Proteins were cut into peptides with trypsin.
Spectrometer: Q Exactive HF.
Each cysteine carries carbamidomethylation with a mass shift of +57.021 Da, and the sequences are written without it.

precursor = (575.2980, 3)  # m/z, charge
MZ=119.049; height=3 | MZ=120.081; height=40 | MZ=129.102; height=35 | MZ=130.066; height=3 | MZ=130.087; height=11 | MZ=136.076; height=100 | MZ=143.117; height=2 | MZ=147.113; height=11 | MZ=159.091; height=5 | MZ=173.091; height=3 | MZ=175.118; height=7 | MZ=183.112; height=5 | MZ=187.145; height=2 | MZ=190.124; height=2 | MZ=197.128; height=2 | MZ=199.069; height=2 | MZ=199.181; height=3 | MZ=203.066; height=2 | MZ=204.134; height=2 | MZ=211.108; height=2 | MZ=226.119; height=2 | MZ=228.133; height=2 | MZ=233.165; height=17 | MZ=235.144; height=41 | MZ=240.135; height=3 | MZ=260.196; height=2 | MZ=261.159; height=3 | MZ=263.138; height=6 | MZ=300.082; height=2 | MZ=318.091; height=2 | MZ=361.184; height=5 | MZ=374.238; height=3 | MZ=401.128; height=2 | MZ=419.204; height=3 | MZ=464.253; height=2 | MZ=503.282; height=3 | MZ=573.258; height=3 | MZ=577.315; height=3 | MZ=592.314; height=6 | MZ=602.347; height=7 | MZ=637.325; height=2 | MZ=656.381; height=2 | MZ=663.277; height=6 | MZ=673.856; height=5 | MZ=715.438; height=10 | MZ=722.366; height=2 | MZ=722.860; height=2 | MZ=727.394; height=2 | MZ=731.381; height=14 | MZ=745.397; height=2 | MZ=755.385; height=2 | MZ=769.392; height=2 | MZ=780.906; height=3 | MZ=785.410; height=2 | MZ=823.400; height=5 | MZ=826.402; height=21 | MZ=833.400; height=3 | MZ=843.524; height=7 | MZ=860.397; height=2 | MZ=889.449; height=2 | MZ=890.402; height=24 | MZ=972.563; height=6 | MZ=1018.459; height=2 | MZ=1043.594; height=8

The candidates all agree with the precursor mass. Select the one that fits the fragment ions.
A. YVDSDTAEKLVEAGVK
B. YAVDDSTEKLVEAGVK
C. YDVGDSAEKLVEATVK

Option: A; peptide: YVDSDTAEKLVEAGVK. How many b and y ions does each candidate match? 12 for A, 9 for B and 3 for C.

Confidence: firm
Fragment assignments: 136.076 [immonium Y]; 235.144 [a2]; 129.102 [y1-H2O]; 731.381 [y14++]; 147.113 [y1]; 130.087 [y1-NH3]; 715.438 [y7]; 1043.594 [y10]; 843.524 [y8]; 602.347 [y6]; 972.563 [y9]; 263.138 [b2]; 673.856 [y13++]; 374.238 [y4]; 503.282 [y5]; 173.091 [int TA]; 780.906 [y15++]; 318.091 [int DSD]; 228.133 [int AGV]; 203.066 [int DS]; 722.860 [y14-NH3++]; 300.082 [int DSD-H2O]; 722.366 [y14-H2O++]